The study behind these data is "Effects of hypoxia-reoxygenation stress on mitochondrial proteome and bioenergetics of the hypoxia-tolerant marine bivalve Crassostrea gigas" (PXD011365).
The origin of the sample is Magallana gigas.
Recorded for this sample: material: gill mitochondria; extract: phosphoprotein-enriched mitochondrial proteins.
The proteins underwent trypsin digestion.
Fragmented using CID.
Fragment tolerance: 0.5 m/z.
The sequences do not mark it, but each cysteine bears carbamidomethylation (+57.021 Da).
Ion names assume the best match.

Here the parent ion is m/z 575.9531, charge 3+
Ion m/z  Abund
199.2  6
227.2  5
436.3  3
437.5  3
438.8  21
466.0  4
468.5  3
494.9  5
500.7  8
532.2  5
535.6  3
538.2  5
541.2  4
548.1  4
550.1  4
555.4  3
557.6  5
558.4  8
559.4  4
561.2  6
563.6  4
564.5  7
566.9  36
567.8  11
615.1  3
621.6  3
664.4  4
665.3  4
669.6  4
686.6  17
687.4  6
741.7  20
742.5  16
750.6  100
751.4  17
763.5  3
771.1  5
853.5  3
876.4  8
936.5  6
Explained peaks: {"y9++": 564.5, "y11++ +ED": 686.6, "y12++ +Q": 750.6, "y12+++": 500.7, "b2 +LI": 227.2, "a2": 199.2, "y12-H2O++ or y12-NH3++": 741.7}
Call: LIQEDIYEAHEHTK
Probability correct: 90%
Modified residues: none; Formula: C76H116N20O26; Precursor error: +0.3 ppm